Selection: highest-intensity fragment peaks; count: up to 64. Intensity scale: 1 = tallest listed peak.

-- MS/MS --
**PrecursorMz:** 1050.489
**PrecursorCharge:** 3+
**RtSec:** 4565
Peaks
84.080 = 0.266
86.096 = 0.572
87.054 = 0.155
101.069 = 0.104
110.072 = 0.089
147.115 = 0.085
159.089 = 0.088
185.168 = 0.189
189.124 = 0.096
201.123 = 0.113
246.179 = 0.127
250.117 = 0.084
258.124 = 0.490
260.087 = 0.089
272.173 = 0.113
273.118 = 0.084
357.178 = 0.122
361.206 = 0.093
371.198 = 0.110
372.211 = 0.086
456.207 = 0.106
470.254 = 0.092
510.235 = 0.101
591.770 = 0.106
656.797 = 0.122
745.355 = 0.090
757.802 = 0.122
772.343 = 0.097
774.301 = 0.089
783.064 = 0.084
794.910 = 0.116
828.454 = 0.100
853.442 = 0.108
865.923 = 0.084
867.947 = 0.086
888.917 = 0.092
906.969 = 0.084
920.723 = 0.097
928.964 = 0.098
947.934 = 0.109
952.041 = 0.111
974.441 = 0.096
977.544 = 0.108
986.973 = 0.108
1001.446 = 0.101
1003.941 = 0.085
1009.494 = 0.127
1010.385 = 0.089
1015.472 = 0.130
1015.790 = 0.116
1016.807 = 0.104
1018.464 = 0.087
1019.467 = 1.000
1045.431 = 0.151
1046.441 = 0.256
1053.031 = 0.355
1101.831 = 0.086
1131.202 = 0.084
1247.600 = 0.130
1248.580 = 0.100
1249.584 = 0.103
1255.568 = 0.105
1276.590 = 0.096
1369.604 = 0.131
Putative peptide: AWIWDNSGDPLNYEIQDIPSDMVEDVK
Conf.: strong, 90%
PTMs: none; Calculated mass: 3148.4335 Da; Bonds covered: 8 of 26; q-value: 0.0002; Protein match: Elongation factor G (fusA, G4T3R0); Taxon: Methylotuvimicrobium alcaliphilum
Peak assignments: {"immonium K-NH3": 84.080, "immonium L/I": 86.096, "immonium N": 87.054, "y1": 147.115, "immonium W": 159.089, "y2": 246.179, "b2": 258.124, "int. SGD": 260.087, "int. IQD": 357.178, "y3": 361.206, "y9++": 510.235, "y16++": 947.934, "y9-H2O": 1001.446, "y9": 1019.467, "b9": 1045.431, "b11": 1255.568, "b12": 1369.604}

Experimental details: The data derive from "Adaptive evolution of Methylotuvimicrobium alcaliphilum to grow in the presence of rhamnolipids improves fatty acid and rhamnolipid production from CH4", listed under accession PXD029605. Sample: Methylotuvimicrobium alcaliphilum 20Z. Experimental condition: material: cells; medium: Pi medium with methane. Enzymatic digestion was performed using trypsin. MS used: 6550 iFunnel Q-TOF LC/MS.